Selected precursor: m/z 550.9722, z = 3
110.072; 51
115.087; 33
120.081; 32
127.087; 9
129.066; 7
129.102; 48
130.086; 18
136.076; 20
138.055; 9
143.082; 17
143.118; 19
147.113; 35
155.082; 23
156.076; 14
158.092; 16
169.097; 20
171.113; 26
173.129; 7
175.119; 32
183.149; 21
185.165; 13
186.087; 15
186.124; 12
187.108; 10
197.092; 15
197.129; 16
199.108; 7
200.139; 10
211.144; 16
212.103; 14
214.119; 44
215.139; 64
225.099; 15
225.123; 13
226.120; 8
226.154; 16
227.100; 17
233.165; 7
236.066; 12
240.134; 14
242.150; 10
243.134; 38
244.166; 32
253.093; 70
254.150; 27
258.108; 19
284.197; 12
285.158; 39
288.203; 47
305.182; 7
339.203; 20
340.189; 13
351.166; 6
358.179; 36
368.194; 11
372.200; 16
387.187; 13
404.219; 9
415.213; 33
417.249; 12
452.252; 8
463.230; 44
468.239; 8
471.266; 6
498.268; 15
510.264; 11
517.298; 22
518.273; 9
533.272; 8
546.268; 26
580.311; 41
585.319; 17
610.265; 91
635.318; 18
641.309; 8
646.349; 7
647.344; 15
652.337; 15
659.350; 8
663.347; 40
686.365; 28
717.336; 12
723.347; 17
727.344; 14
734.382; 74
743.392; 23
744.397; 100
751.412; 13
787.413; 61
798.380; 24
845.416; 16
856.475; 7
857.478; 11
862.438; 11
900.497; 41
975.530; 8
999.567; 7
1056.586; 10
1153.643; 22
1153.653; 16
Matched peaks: 110.072 is immonium H, 129.102 is y1-H2O+, 130.086 is y1-NH3+, 147.113 is y1+, 186.124 is a2+, 197.092 is b2-NH3+, 214.119 is b2+, 254.150 is internal-PGV, 285.158 is b3+, 368.194 is internal-VNPG, 415.213 is y3+, 498.268 is b5+, 585.319 is y5+, 635.318 is b7-NH3+, 652.337 is b7+, 686.365 is y6+, 734.382 is b8-NH3+, 751.412 is b8+, 787.413 is y7+, 900.497 is y8+, 999.567 is y9+, 1056.586 is y10+, 1153.643 is y11+
Candidate sequences: {"VNAVNPGVITTGIHMK": "confident, 99%"}
Modified residues: none
Error: +1.5 ppm
Explained intensity: 30%
Protein: 3-oxoacyl-[acyl-carrier-protein] reductase FabG-like (LOC118268206, A0A2H1WLI7)
Neutral mass: 1649.895 Da
Order taken from the database: V1-N2, V4-N5, G12-I13, H14-M15

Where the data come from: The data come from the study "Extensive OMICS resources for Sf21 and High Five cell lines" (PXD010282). The study's record names Spodoptera frugiperda and Trichoplusia ni. Experimental condition: strain: Sf21; material: cells; extract: tryptic peptides, high pH reversed-phase prefractionated; method: MaxQuant Andromeda peak list, HCD FTMS. The protease used was trypsin. Note that fragments of known charge are reported as if singly charged.